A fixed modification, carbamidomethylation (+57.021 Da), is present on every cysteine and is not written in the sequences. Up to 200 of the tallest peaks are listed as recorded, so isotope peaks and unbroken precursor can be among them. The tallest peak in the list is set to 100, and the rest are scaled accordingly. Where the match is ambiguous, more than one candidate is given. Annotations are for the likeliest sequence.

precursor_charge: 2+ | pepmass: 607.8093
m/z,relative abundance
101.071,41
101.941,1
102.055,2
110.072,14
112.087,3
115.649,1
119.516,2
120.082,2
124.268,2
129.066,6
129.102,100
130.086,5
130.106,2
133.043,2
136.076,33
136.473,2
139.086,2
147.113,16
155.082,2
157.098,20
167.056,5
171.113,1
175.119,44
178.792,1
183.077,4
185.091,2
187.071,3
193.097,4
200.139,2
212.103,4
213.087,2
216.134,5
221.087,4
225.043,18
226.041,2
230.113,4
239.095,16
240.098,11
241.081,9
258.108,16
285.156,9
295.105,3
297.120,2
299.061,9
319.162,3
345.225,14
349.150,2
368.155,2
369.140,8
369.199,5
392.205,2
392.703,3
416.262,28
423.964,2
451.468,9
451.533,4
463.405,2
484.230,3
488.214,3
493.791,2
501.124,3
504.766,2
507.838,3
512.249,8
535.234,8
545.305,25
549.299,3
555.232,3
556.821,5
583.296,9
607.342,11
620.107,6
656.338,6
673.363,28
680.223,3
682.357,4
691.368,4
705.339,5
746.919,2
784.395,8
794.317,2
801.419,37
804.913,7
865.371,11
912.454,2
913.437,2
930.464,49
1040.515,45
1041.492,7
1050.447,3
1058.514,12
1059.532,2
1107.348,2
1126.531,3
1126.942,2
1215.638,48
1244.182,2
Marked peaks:
y1: 175.119
y3: 345.225
y4: 416.262
y5: 545.305
y6: 673.363
y7: 801.419
y8: 930.464
y9: 1058.514
b2: 157.098
b3: 285.156
y6-NH3: 656.338
y7-NH3: 784.395
y7-H2O²⁺: 392.205
y7-NH3²⁺: 392.703
y8-H2O: 912.454
y8-NH3: 913.437
y9-NH3: 1041.492
b2-H2O: 139.086
a2: 129.102
int AG: 129.066
int GL: 171.113
int QE-CO: 230.113
int QE-H2O: 240.098
int QE: 258.108
immonium Q: 101.071
immonium E: 102.055
immonium R-NH3: 112.087
a2 iso1: 130.106
Peptide call: GVQEQQEAGLR 0.99
Mods: none
Calculated monoisotopic mass: 1213.6051 Da
Error: -0.9 ppm
Explained intensity: 53%
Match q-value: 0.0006
Residues the ladder does not order: G1-V2, G9-L10

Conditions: The sample material stems from Trypanosoma brucei. The sample: material: cells; time: bloodstream form. Proteolytic enzyme: trypsin. The mass spectrometer used for acquisition was Q Exactive. Fragment m/z values are singly charged equivalents where a charge could be assigned, and as recorded otherwise.